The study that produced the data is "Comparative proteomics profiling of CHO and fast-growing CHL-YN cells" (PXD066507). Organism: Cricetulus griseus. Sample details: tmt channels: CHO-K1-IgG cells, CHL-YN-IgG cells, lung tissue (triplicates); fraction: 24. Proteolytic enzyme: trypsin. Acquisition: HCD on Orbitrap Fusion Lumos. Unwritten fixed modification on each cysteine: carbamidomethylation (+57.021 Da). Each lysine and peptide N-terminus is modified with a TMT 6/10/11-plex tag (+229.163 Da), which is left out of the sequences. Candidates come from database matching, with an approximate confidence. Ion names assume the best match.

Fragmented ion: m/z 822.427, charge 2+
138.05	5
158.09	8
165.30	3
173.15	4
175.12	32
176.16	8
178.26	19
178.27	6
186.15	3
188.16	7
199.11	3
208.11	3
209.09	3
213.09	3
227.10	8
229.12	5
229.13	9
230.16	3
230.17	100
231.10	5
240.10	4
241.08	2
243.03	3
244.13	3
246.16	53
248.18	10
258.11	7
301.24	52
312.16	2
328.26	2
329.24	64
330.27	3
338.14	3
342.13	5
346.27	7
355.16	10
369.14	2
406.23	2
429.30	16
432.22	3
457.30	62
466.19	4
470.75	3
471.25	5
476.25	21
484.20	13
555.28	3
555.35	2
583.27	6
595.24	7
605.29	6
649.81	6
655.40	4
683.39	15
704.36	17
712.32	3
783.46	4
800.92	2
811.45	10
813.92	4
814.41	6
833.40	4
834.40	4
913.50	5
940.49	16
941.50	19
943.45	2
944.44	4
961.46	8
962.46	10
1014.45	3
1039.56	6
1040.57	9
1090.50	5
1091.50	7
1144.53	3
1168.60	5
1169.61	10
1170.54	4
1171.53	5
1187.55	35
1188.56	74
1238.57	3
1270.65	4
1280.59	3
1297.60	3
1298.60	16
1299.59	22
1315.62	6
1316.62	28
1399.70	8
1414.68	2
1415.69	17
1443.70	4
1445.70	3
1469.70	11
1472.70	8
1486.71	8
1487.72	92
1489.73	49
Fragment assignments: 175.12 (y1+), 246.16 (y2+), 476.25 (y4+), 605.29 (y5+), 704.36 (y6+), 833.40 (y7+), 961.46 (y8+), 1090.50 (y9+), 1187.55 (y10+), 1315.62 (y11+), 329.24 (b1+), 457.30 (b2+), 683.39 (b4+), 811.45 (b5+), 940.49 (b6+), 1039.56 (b7+), 1168.60 (b8+), 158.09 (y1-NH3+), 229.13 (y2-NH3+), 943.45 (y8-H2O+), 944.44 (y8-NH3+), 1297.60 (y11-H2O+), 301.24 (a1+), 429.30 (a2+), 655.40 (a4+), 783.46 (a5+), 199.11 (PE-CO internal), 209.09 (PE-H2O internal), 213.09 (ET-H2O internal), 227.10 (PE internal), 229.12 (EV internal), 231.10 (ET internal), 240.10 (EQ-H2O internal), 258.11 (EQ internal), 355.16 (QPE internal), 484.20 (PEQE internal), 583.27 (PEQEV internal), 712.32 (PEQEVE internal), 230.17 (cleaved tag), 834.40 (y7+ isotope), 941.50 (b6+ isotope), 1091.50 (y9+ isotope)
Proposed peptide: VQPEQEVETEAR, 0.99
PTMs: only the fixed ones
Formula: C66[13C]4H115N18[15N]O26
Bond coverage: 10 of 11
Neutral mass: 1642.839 Da